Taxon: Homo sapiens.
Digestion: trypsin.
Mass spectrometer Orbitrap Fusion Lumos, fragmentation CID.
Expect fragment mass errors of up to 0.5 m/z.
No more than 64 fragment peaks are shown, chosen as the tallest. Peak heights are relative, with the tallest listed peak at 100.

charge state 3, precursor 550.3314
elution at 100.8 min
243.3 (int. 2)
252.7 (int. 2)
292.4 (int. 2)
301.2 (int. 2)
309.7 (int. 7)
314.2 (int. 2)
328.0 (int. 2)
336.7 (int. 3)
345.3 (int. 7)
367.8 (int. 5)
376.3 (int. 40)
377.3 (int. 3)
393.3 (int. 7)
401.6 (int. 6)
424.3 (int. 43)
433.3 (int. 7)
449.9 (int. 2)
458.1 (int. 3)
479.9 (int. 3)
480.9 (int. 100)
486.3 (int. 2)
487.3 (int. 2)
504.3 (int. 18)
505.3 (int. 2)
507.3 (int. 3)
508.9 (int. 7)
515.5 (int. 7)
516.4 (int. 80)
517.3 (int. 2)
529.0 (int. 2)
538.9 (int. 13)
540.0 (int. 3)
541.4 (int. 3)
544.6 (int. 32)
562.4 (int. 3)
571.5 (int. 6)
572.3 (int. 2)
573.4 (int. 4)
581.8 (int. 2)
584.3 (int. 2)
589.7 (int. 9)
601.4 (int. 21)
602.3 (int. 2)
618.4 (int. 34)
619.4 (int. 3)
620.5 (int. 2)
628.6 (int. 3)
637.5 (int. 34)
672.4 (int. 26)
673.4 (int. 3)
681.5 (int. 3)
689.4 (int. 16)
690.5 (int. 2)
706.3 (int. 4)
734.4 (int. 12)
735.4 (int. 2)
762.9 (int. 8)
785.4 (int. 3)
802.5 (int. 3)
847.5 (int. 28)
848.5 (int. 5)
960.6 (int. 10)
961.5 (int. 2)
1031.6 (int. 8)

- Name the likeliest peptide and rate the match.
  #1 [+229.1629]-NGGIYLLANQK[+229.1629] - 99%

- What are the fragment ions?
  b7^2 480.9
b8^2 516.4
b6^2 424.3
y1 376.3
b10^2 637.5
y3 618.4
precursor-18^3 544.6
b6 847.5
y4-17 672.4
y3-17 601.4
y2 504.3
y4 689.4
b5 734.4
b7 960.6
b8 1031.6
y3^2 309.7
y4^2 345.3
b6 isotope 848.5
b5^2 367.8
b9^2 573.4
y4-17 isotope 673.4
y3 isotope 619.4
b8-18^2 507.3
y1 isotope 377.3
y5 802.5
b7 isotope 961.5
y3-17 isotope 602.3
b5 isotope 735.4
y4 isotope 690.5
y2 isotope 505.3

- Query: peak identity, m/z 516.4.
  Peak m/z 516.4 -> b8^2: the first 8 residues (NGGIYLLA), charge 2+.

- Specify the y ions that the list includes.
  y1, y2, y3, y4 and y5.